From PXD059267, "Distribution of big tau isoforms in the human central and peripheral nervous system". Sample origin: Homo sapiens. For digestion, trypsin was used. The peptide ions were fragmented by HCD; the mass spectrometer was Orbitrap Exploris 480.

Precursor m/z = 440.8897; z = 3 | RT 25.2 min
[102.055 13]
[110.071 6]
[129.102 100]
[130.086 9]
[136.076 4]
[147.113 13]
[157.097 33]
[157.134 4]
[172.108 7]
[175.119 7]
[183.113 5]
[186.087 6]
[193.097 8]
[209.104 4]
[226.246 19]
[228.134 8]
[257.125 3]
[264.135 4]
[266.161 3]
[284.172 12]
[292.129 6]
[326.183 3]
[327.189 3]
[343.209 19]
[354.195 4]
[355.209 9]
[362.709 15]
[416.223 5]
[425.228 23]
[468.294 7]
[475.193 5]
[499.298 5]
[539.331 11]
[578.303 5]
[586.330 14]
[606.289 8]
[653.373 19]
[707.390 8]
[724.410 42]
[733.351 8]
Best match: [Carbamidomethyl]-YASNLESGVPAR
ID confidence: 70%
Also possible: something else - 30%
Measured neutral mass: 1319.647 Da
Fragment annotation: 175.119 = y1, 343.209 = y3, 172.108 = y3++, 499.298 = y5, 586.330 = y6, 292.129 = b2, 606.289 = b5, 326.183 = y3-NH3, 475.193 = b4-H2O, 193.097 = a1, 264.135 = a2, 102.055 = imm E, 136.076 = imm Y